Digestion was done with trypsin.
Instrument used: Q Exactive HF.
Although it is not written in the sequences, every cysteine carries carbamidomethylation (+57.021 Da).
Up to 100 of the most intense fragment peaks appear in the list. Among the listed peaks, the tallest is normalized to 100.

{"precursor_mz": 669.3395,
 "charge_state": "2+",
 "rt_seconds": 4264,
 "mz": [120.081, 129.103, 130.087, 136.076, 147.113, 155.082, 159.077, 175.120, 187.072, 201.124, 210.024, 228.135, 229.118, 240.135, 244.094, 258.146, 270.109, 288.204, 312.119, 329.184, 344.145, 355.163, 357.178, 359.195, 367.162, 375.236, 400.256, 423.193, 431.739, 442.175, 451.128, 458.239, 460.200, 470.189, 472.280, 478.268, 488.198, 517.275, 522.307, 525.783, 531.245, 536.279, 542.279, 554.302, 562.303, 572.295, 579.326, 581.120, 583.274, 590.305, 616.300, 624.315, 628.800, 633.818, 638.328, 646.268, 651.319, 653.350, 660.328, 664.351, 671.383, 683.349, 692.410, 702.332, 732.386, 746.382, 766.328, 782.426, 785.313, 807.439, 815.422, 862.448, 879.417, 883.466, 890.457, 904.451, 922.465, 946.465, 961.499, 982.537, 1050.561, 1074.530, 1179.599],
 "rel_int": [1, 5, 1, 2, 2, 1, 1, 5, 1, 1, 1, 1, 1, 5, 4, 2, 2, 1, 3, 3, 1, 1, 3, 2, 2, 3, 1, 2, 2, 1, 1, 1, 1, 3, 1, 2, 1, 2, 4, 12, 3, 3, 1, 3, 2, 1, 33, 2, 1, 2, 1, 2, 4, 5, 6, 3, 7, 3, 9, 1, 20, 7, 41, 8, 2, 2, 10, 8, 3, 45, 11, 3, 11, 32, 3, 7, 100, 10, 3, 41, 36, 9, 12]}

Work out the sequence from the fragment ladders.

Neutral precursor mass: 1336.664 Da, from m/z 669.3395 at charge 2+.

y series | from C-terminus | start H2O + H+ (19.018):
y1 175.120: +156.102 = R
y2 288.204: +113.084 = L/I
y3 375.236: +87.032 = S
y4 522.307: +147.071 = F
y5 579.326: +57.019 = G
y6 692.410: +113.084 = L/I
y7 807.439: +115.029 = D
y8 922.465: +115.026 = D
y9 1050.561: +128.096 = K
y10 1179.599: +129.038 = E
What remains between the final y ion and the whole peptide (MH+)? 158.07 = a gap (could be A + S, or G + T, in either order)

b ladder, starting at 1.007 for a proton, read from the N-terminus:
b2 159.077: +158.070 = a gap (could be A + S, or G + T, in either order)
b 531.245: +372.168 = perhaps W + W
b 646.268: +115.023 = D

From these steps alone: <gap 158.070>EKDDLGFSLR. L is written for L/I.

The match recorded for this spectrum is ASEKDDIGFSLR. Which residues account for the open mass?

AS accounts for the 158.070 gap (calc. 158.069).
The peptide's calculated mass is 1336.662 Da.

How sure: 0.99
Explained peaks: 175.120 -> y1 | 288.204 -> y2 | 375.236 -> y3 | 522.307 -> y4 | 579.326 -> y5 | 692.410 -> y6 | 807.439 -> y7 | 922.465 -> y8 | 1050.561 -> y9 | 525.783 -> y9^2+ | 1179.599 -> y10 | 590.305 -> y10^2+ | 633.818 -> y11^2+ | 159.077 -> b2 | 531.245 -> b5 | 646.268 -> b6 | 562.303 -> y5-NH3 | 904.451 -> y8-H2O | 517.275 -> y9-NH3^2+ | 270.109 -> b3-H2O | 660.328 -> precursor-H2O^2+ | 201.124 -> int SL | 229.118 -> int DI | 240.135 -> int EK-H2O | 258.146 -> int EK | 344.145 -> int DDI | 488.198 -> int EKDD | 120.081 -> immonium F